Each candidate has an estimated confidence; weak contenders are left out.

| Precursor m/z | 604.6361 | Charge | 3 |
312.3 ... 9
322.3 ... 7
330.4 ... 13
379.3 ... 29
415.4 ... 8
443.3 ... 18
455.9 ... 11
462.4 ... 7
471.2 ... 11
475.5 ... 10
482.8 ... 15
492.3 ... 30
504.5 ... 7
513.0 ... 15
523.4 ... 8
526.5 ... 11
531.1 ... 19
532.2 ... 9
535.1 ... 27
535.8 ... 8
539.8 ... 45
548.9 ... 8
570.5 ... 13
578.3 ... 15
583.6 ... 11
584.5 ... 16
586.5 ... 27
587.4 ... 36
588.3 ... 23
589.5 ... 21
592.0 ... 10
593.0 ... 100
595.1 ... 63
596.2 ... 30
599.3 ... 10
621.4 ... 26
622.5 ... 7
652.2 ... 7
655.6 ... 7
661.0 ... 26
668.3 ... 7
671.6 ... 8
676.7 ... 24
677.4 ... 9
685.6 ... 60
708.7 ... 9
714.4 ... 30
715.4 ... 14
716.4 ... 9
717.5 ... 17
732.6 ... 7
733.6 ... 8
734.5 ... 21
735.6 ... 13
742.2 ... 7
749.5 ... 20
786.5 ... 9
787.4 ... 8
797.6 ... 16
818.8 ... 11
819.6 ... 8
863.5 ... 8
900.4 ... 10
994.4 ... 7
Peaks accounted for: 322.3 y(2); 379.3 y(3); 492.3 y(4); 621.4 y(5); 749.5 y(6); 863.5 y(7); 482.8 y(8) 2+; 539.8 y(9) 2+; 685.6 y(11) 2+; 742.2 y(12) 2+; 330.4 b(3); 443.3 b(4); 734.5 b(6); 475.5 b(8) 2+; 661.0 b(11) 2+; 717.5 b(12) 2+; 595.1 y(10)-H2O 2+; 523.4 b(9)-H2O 2+; 587.4 b(10)-H2O 2+; 622.5 y(5) iso1
Rank 1: LSEIYQNTNQELGFR
Probability: 99%
Modifications: none
Calculated monoisotopic mass: 1810.8850 Da
Error: +0.8 ppm
Backbone bonds with an ion: 10 of 14
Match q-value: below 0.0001

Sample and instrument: Species listed for the study: Bathymodiolus thermophilus and Bathymodiolus azoricus. Conditions of this sample: material: gill tissue. The digesting enzyme was trypsin. Expect fragment mass errors of up to 0.5 m/z.